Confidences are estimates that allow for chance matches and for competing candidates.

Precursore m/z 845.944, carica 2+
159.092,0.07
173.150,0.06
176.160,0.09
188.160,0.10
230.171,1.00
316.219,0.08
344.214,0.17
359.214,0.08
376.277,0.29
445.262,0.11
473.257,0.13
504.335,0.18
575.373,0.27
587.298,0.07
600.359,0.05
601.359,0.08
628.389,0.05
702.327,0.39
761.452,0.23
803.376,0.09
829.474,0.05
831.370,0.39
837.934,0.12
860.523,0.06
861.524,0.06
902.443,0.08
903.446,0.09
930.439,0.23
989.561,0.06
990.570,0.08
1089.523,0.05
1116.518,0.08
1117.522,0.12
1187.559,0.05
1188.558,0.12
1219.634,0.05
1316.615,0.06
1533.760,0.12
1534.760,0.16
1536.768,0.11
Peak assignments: 376.277 (y1) | 504.335 (y2) | 575.373 (y3) | 761.452 (y4) | 860.523 (y5) | 989.561 (y6) | 344.214 (b1) | 473.257 (b2) | 587.298 (b3) | 702.327 (b4) | 831.370 (b5) | 930.439 (b6) | 1116.518 (b7) | 1187.559 (b8) | 316.219 (a1) | 445.262 (a2) | 803.376 (a5) | 902.443 (a6) | 159.092 (imm(W)) | 230.171 (intact tag) | 861.524 (y5 M+1) | 903.446 (a6 M+1)
Call: (+229.16)-NENDEVWAQK(+229.16) [confident]
Modified residues: a TMT 6/10/11-plex tag on the N-terminus and a TMT 6/10/11-plex tag on K10; Calculated mass: 1689.8728 Da; Bond coverage: 9 of 9; Organism: Saccharomyces cerevisiae; Precursor neutral mass: 1689.873 Da; Cleavage: one end was not made by the enzyme; Stretches of unproven order: none

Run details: The sample was obtained from Saccharomyces cerevisiae. The sample: strain: BY4743 (diploid); material: isolated nuclei. The peptides result from digestion with trypsin. Spectra were acquired on Q Exactive.